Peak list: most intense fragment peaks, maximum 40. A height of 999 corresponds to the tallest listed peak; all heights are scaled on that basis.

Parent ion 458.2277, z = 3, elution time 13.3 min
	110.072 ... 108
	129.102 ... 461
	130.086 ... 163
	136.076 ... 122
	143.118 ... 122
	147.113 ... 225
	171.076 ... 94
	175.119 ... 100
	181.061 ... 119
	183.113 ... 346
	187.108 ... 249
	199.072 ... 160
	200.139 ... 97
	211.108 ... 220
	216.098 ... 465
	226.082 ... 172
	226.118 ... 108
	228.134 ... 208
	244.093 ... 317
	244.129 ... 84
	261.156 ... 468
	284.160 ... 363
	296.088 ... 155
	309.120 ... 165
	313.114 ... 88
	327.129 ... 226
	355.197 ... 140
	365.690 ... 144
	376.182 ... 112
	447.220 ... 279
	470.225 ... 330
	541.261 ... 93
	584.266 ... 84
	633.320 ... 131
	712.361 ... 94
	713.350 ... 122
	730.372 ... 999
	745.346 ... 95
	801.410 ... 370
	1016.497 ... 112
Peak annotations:
147.113 y1
261.156 y2
376.182 y3
447.220 y4
633.320 y5
730.372 y6
365.690 y6^2+
801.410 y7
1016.497 y9
228.134 b2
129.102 y1-H2O
130.086 y1-NH3
244.129 y2-NH3
712.361 y6-H2O
713.350 y6-NH3
211.108 b2-NH3
200.139 a2
216.098 internal SQ
226.082 internal NE-H2O
244.093 internal NE
284.160 internal PK[+58.0055]
355.197 internal APK[+58.0055]
470.225 internal PK[+58.0055]AD
584.266 internal PK[+58.0055]ADN
Leading candidate: LNESQAPK[+58.0055]ADNK (more likely than not)

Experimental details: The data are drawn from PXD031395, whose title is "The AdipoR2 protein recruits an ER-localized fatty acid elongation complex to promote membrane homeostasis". The study covers Caenorhabditis elegans and Homo sapiens. Sample conditions: strain: HEK293; material: cells; extract: anti-HA immunoprecipitate; method: Q Exactive HF, HCD. Enzymatic digestion was performed using trypsin. MS/MS fragmentation: HCD.